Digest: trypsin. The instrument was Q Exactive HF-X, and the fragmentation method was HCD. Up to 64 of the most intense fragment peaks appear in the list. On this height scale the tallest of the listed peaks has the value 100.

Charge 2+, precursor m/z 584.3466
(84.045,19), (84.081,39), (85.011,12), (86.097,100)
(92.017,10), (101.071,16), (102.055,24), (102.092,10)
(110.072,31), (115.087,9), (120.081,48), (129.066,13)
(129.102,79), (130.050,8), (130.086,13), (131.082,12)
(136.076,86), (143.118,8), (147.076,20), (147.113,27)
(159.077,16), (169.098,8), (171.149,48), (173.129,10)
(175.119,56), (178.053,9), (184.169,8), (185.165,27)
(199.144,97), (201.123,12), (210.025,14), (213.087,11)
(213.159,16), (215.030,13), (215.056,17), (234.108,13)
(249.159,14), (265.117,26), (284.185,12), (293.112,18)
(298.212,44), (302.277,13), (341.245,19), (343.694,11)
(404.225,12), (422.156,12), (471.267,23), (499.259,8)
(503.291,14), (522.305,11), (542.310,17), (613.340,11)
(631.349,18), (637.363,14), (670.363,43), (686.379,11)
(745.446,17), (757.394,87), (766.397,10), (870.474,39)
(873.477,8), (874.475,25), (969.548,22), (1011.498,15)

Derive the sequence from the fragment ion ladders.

The precursor appears at m/z 584.3466 with charge 2+; its neutral mass is 1166.679 Da.

y series, read from the C-terminus, starting from water plus a proton (19.018):
y1 175.119: +156.101 = R
y? 471.267: +296.148 = residues left unassigned
y? 613.340: +142.073 = a gap consistent with A + A
y? 670.363: +57.023 = G
y? 757.394: +87.031 = S
y? 870.474: +113.080 = L/I
y? 969.548: +99.074 = V
Subtracting the last y ion from MH+: 198.14 = a gap consistent with V + V

b series, read from the N-terminus, starting from a proton (1.007):
b2 199.144: +198.137 = a gap consistent with V + V
b3 298.212: +99.068 = V

Putting the steps together: <198.137>VLSG<142.073><296.148>R. This is not a full sequence. Read L as L or I.

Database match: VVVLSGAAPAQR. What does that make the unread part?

198.137: VV, 198.137 by calculation
142.073: AA, 142.074 by calculation
296.148: PAQ, 296.148 by calculation
Peptide mass: 1166.677 Da (calculated).

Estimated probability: 99%
Annotated peaks: 175.119 (y1+), 471.267 (y4+), 613.340 (y6+), 670.363 (y7+), 757.394 (y8+), 870.474 (y9+), 969.548 (y10+), 199.144 (b2+), 298.212 (b3+), 171.149 (a2+), 84.045 (imm(Q-NH3)), 86.097 (imm(L/I)), 101.071 (imm(Q))